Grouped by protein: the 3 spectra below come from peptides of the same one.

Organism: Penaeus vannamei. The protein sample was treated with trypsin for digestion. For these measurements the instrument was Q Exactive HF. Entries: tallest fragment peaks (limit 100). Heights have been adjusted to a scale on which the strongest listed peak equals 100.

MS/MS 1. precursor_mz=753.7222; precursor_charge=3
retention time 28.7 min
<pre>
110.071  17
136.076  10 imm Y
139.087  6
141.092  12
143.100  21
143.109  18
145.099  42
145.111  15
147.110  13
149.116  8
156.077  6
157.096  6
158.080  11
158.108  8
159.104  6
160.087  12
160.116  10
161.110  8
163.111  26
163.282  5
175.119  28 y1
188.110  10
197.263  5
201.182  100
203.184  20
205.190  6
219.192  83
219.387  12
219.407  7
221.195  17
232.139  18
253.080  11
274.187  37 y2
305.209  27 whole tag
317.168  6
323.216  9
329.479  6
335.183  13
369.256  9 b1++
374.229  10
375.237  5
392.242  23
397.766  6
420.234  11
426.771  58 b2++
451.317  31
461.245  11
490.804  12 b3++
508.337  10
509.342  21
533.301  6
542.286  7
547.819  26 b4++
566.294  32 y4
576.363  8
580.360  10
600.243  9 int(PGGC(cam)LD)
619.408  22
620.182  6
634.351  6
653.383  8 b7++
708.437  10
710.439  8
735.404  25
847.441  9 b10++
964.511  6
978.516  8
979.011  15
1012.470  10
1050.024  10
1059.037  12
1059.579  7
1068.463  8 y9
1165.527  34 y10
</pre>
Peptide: (itraq8)-K(itraq8)DQNPGGC(cam)LDYEVR - 99%

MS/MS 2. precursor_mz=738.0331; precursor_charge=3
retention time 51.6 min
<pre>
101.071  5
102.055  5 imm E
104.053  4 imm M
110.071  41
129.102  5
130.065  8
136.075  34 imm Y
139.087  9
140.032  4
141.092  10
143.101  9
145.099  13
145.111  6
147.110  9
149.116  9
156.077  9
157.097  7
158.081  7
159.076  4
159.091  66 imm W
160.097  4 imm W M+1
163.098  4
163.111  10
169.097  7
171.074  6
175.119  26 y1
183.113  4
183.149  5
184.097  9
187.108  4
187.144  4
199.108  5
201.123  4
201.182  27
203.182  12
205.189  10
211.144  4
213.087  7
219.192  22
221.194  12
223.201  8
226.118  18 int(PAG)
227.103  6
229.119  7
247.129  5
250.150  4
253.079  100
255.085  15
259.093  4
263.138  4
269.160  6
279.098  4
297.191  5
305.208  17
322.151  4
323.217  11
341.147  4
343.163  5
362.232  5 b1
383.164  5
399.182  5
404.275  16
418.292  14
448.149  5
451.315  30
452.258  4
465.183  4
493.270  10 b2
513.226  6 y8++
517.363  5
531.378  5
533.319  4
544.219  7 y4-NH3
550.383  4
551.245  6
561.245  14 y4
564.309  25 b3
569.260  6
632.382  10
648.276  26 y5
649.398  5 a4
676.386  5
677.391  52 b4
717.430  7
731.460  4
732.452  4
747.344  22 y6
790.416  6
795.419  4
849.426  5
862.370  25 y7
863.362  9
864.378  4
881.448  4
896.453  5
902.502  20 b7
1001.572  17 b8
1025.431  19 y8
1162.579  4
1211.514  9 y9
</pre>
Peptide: (itraq8)-GMALPAGVWYDVSPC(cam)ER - 99%

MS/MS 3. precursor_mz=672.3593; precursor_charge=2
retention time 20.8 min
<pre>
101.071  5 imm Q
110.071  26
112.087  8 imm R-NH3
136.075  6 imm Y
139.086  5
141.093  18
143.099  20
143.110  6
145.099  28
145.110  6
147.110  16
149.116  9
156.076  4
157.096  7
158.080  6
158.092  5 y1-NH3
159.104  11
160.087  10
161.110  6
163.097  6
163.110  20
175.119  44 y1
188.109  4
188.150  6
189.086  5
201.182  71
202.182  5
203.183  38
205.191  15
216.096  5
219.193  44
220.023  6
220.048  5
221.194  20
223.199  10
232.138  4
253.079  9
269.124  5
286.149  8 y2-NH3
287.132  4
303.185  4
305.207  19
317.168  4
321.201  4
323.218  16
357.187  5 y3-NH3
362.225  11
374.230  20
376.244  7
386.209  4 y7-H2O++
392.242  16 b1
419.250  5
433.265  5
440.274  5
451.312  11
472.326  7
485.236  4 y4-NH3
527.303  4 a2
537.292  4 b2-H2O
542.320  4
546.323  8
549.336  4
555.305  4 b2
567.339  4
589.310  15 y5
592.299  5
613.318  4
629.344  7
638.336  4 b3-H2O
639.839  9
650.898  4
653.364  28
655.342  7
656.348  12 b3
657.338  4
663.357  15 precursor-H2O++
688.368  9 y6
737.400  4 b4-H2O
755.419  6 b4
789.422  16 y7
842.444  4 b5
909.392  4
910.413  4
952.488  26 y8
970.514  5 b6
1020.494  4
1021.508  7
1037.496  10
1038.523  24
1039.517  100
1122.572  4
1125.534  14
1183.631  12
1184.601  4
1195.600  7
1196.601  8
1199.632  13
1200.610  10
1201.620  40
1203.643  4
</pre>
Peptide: (itraq8)-SYTVSQAQR - 99%

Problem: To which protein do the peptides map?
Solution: Putative hemocytin (C7M84_019118, A0A3R7P7D5).